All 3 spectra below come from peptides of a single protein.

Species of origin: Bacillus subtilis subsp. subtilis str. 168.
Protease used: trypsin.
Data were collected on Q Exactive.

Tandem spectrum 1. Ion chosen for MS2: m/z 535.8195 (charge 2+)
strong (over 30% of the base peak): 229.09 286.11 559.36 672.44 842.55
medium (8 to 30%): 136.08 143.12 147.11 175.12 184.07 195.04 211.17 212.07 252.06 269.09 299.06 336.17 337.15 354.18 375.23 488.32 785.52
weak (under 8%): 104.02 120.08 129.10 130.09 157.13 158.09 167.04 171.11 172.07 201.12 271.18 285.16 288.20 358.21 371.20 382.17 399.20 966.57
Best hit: NNGLIALSLR
Confidence: confident
Competing matches: none found
What each peak is:
- int. GL-CO, 143.12
- y1-NH3, 158.09
- int. GL, 171.11
- int. NG, 172.07
- y1, 175.12
- int. LS, 201.12
- b2-NH3, 212.07
- b2, 229.09
- b3-NH3, 269.09
- y2-NH3, 271.18
- int. NGL, 285.16
- b3, 286.11
- y2, 288.20
- y3-NH3, 358.21
- a4, 371.20
- y3, 375.23
- b4-NH3, 382.17
- b4, 399.20
- y4, 488.32
- y5, 559.36
- y6, 672.44
- y7, 785.52
- y8, 842.55

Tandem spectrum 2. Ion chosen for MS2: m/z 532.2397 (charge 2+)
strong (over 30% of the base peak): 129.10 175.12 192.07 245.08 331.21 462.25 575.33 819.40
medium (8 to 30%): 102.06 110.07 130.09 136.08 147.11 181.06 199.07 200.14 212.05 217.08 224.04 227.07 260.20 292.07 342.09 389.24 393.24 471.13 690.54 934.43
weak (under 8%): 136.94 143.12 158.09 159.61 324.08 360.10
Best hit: EDDELMGVR
Confidence: confident
Competing matches: none found
What each peak is:
- a1, 102.06
- y1-NH3, 158.09
- y1, 175.12
- a2, 217.08
- b2-H2O, 227.07
- b2, 245.08
- y3, 331.21
- b3-H2O, 342.09
- b3, 360.10
- y4, 462.25
- b4-H2O, 471.13
- y5, 575.33
- y7, 819.40
- y8, 934.43

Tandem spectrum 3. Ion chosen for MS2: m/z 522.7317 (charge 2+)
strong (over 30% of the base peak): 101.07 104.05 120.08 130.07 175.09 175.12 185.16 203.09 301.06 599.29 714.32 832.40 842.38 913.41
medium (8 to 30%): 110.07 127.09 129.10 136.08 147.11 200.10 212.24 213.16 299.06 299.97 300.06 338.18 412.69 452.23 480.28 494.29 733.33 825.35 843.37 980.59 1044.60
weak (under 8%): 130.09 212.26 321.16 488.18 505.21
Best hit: MAQDFNYR
Confidence: confident
Competing matches: none found
What each peak is:
- imm(Q), 101.07
- imm(M), 104.05
- imm(F), 120.08
- imm(Y), 136.08
- a2, 175.09
- y1, 175.12
- int. AQ, 200.10
- b2, 203.09
- y2-NH3, 321.16
- y2, 338.18
- y6-H2O++, 412.69
- y3, 452.23
- y4, 599.29
- y5, 714.32
- y6-NH3, 825.35
- y6, 842.38
- y7, 913.41

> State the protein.
DNA gyrase subunit A (gyrA, P05653).

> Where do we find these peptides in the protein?
MAQDFNYR (93-100), NNGLIALSLR (635-644), EDDELMGVR (645-653).

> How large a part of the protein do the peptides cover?
The sequence coverage is 27 of 821 residues, equal to 3%.